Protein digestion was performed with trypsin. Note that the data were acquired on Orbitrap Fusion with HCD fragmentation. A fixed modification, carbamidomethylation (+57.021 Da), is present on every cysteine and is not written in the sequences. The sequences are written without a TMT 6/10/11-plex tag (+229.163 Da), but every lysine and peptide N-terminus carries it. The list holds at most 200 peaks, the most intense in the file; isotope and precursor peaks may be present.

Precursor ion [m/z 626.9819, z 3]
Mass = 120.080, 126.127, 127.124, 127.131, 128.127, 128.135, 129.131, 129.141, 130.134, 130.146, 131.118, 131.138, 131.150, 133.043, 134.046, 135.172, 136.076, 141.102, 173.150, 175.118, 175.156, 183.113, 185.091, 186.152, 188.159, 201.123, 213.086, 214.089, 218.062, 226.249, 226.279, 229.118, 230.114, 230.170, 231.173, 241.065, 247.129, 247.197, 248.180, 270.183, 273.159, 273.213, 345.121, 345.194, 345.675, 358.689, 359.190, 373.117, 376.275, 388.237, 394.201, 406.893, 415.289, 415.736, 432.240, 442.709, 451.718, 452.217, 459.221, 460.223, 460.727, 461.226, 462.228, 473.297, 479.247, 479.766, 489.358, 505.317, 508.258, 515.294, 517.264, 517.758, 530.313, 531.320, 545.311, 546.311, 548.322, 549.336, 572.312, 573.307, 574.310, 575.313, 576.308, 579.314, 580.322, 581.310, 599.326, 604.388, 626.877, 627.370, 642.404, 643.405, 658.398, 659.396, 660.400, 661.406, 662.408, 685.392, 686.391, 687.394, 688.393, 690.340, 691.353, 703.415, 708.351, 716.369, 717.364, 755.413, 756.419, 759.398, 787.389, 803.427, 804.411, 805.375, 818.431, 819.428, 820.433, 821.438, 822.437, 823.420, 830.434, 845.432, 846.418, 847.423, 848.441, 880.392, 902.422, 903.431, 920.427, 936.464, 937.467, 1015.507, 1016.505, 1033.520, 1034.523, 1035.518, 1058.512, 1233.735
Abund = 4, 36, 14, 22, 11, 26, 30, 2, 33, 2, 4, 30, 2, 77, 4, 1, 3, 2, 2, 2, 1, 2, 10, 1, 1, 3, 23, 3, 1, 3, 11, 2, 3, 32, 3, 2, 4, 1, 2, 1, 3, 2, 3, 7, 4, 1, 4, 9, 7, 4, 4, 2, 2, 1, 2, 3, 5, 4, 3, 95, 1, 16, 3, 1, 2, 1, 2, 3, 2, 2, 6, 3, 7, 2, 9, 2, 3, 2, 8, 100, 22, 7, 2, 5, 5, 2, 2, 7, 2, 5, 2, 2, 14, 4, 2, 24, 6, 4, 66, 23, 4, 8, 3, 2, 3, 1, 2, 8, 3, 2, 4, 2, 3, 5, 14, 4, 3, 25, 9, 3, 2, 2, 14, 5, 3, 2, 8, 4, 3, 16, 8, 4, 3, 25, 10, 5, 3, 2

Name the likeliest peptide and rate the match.
1. DDILCPDCGKDI: 0.99

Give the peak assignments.
247.129 (y2 +DI); 604.388 (y3 +K); 661.406 (y4 +G); 821.438 (y5 +C); 936.464 (y6 +D); 1033.520 (y7 +P); 517.264 (y7++); 345.194 (b1 +D); 460.223 (b2 +D); 573.307 (b3 +I); 686.391 (b4 +L); 846.418 (b5 +C); 1058.512 (b7 +PD); 229.118 (y2-H2O); 803.427 (y5-H2O); 804.411 (y5-NH3); 1015.507 (y7-H2O); 508.258 (y7-H2O++); 545.311 (a3); 658.398 (a4); 818.431 (a5); 185.091 (internal PD-CO); 213.086 (internal PD); 373.117 (internal CPD); 415.289 (internal GK); 530.313 (internal GKD); 575.313 (internal CGK); 690.340 (internal DCGK); 902.422 (internal PDCGKD); 133.043 (Imm-C(cam)); 230.170 (intact tag); 126.127 (reporter ion); 127.124 (reporter ion); 127.131 (reporter ion); 128.127 (reporter ion); 128.135 (reporter ion); 129.131 (reporter ion); 129.141 (reporter ion); 130.134 (reporter ion); 130.146 (reporter ion); 131.138 (reporter ion); 131.150 (reporter ion); 134.046 (Imm-C(cam) M+1); 214.089 (internal PD M+1); 231.173 (intact tag M+1); 461.226 (b2 M+1); 462.228 (b2 M+2); 531.320 (internal GKD M+1); 546.311 (a3 M+1); 574.310 (b3 M+1); 659.396 (a4 M+1); 660.400 (a4 M+2); 662.408 (y4 M+1); 687.394 (b4 M+1); 688.393 (b4 M+2); 819.428 (a5 M+1); 820.433 (a5 M+2); 822.437 (y5 M+1); 847.423 (b5 M+1); 903.431 (internal PDCGKD M+1); 937.467 (y6 M+1); 1016.505 (y7-H2O M+1); 1034.523 (y7 M+1); 1035.518 (y7 M+2)